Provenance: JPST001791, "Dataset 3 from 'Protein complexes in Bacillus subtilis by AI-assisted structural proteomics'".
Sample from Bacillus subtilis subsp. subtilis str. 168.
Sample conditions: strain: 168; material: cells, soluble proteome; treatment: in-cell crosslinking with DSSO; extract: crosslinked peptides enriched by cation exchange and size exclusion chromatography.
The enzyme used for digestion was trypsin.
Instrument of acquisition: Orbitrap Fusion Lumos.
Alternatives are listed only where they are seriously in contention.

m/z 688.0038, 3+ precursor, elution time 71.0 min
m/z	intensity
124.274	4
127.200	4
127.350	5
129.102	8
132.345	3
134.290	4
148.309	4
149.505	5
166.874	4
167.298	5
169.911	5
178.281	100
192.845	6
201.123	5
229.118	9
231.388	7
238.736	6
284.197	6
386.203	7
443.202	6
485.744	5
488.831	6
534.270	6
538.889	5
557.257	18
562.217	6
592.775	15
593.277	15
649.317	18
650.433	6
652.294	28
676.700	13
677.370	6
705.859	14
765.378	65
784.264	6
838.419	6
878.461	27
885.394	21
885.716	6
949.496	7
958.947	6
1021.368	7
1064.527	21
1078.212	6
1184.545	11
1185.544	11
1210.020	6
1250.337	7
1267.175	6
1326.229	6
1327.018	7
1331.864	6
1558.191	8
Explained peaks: 652.294 -> y5, 765.378 -> y6, 878.461 -> y7, 949.496 -> y8, 1064.527 -> y9, 386.203 -> b3, 885.394 -> b8, 443.202 -> b8 2+, 557.257 -> b10 2+, 1184.545 -> b11, 592.775 -> b11 2+, 649.317 -> b12 2+, 705.859 -> b13 2+, 129.102 -> y1-H2O, 958.947 -> y17-NH3 2+, 201.123 -> internal-DL-CO, 229.118 -> internal-DL, 593.277 -> b11 2+ isotope, 1185.544 -> b11 isotope
Suggested sequence: KQEPASEDLDALLDDFQK
Reliability: probable
PTMs: none
Formula: C89H140N22O34
Error: -0.3 ppm
Intensity explained: 51%
Bonds covered: 7 of 17
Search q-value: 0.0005
Protein: Adapter protein MecA 1 (mecA, P37958)
Order not shown by the fragments: K1-E3, P4-D8, D14-K18